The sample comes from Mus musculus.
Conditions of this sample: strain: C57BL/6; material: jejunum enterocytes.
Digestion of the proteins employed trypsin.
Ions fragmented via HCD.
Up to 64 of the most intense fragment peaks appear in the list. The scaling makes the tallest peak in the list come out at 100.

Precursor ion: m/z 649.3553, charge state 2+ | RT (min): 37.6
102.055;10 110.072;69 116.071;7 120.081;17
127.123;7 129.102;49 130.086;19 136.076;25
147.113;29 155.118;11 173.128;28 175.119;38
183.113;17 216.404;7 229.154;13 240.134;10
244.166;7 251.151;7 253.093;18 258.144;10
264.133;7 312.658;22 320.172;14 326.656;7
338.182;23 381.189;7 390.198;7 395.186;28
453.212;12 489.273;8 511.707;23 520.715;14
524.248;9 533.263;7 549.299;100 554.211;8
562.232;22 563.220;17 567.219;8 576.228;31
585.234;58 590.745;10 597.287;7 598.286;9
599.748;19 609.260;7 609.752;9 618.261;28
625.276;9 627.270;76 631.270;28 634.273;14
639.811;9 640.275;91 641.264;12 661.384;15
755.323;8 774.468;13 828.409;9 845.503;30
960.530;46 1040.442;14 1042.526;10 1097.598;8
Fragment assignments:
y1: 175.119
y5: 661.384
y6: 774.468
y7: 845.503
y8: 960.530
y9: 1097.598
y9(2+): 549.299
b3: 338.182
b4: 453.212
b5: 524.248
b2-18: 183.113
b3-18: 320.172
a2: 173.128
Imm-H: 110.072
Proposed peptide: SLHDALC(+57.02)VVKR
Confidence in the match: 99%
Mods: carbamidomethylation on C7
Molecular formula: C55H96N18O16S
Calculated mass: 1296.6972 Da
Precursor error: -0.9 ppm
Intensity explained: 32%
Measured neutral mass: 1296.696 Da
Order not fixed by the main ion series: S1-L2, C7-K10